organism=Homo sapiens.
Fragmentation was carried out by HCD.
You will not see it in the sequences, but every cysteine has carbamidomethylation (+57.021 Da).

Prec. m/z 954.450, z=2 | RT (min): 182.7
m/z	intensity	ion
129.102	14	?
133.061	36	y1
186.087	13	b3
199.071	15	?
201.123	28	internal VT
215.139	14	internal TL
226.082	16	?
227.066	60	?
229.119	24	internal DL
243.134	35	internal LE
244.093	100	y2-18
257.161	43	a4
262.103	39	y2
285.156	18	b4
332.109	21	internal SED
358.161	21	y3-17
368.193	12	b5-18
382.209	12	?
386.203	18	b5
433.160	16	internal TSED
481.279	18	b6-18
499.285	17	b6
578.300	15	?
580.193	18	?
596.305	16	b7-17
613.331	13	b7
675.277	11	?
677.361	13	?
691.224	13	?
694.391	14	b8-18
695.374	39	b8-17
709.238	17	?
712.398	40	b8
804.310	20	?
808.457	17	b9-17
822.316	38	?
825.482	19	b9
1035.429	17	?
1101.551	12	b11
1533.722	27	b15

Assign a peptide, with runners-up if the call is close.
GAGVTLNVLEM[Oxidation]TSEDLEN 99%

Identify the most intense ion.
mz=244.093; ion=y2-18; description=the last 2 residues (EN), charge 1+ after loss of water

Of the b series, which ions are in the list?
b3, b4, b5, b6, b7, b8, b9, b11 and b15.